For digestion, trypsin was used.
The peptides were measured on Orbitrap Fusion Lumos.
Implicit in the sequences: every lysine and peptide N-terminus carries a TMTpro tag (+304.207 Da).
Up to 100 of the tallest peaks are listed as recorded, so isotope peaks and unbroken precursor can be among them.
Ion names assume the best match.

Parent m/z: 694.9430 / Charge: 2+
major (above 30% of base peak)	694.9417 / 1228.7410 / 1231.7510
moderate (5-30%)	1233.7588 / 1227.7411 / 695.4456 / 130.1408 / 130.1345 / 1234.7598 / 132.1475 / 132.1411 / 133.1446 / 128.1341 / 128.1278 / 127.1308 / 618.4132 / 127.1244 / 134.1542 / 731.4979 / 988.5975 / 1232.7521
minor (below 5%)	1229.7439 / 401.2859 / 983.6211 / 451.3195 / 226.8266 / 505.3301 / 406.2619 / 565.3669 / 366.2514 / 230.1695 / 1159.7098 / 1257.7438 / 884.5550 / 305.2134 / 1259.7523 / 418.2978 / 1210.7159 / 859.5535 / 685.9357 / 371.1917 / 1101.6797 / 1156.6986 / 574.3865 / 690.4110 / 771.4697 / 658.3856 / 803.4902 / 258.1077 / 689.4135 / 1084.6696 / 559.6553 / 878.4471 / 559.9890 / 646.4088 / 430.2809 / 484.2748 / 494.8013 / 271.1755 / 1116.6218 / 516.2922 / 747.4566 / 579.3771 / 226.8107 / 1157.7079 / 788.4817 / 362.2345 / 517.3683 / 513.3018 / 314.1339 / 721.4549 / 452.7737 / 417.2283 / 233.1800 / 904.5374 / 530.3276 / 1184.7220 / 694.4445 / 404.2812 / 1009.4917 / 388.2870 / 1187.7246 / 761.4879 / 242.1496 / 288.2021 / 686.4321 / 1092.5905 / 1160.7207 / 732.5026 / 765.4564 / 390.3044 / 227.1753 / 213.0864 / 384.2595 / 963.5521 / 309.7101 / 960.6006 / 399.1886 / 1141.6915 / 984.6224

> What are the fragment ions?
127.1244 -> reporter, 127.1308 -> reporter, 128.1278 -> reporter, 128.1341 -> reporter, 130.1345 -> reporter, 130.1408 -> reporter, 132.1411 -> reporter, 132.1475 -> reporter, 133.1446 -> reporter, 134.1542 -> reporter, 271.1755 -> y2-NH3, 288.2021 -> y2, 305.2134 -> intact tag, 371.1917 -> int IQE, 384.2595 -> y3-NH3, 401.2859 -> y3, 406.2619 -> b1, 484.2748 -> int LIQE, 505.3301 -> b2, 513.3018 -> y4-NH3, 530.3276 -> y4, 618.4132 -> b3, 658.3856 -> y5, 685.9357 -> precursor-H2O++, 686.4321 -> precursor-H2O++ iso1, 694.9417 -> precursor++, 695.4456 -> precursor++ iso1, 731.4979 -> b4, 732.5026 -> b4 iso1, 771.4697 -> y6, 859.5535 -> b5, 884.5550 -> y7, 960.6006 -> a6, 983.6211 -> y8, 984.6224 -> y8 iso1, 988.5975 -> b6, 1101.6797 -> b7

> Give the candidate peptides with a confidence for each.
- TVLIQELIR	almost certain

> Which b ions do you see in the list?
b1, b2, b3, b4, b5, b6 and b7.